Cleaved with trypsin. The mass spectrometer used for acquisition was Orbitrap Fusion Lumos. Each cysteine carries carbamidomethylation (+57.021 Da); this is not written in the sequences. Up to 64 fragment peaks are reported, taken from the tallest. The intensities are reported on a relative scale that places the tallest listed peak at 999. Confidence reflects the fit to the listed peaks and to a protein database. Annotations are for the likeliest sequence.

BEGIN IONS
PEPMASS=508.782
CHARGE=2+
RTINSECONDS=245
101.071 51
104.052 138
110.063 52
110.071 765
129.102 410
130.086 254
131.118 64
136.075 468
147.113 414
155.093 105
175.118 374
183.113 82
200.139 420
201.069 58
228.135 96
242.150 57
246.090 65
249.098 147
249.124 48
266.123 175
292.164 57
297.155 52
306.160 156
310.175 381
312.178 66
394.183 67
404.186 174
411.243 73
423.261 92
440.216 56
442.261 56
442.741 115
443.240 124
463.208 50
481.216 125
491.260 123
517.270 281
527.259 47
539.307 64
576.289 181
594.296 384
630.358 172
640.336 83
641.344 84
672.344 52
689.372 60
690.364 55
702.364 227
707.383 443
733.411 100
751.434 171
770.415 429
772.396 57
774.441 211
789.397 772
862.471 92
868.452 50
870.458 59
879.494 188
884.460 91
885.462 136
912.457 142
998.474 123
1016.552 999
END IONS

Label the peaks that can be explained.
147.113 -> y1 | 310.175 -> y2 | 423.261 -> y3 | 751.434 -> y6 | 879.494 -> y7 | 266.123 -> b2 | 394.183 -> b3 | 481.216 -> b4 | 594.296 -> b5 | 707.383 -> b6 | 129.102 -> y1-H2O | 130.086 -> y1-NH3 | 292.164 -> y2-H2O | 862.471 -> y7-NH3 | 249.098 -> b2-NH3 | 463.208 -> b4-H2O | 576.289 -> b5-H2O | 689.372 -> b6-H2O | 690.364 -> b6-NH3 | 1016.552 -> precursor | 101.071 -> immonium Q | 110.071 -> immonium H | 136.075 -> immonium Y

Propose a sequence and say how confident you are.
HQQSLLYK, 0.99

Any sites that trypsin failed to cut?
Missed cleavages: none.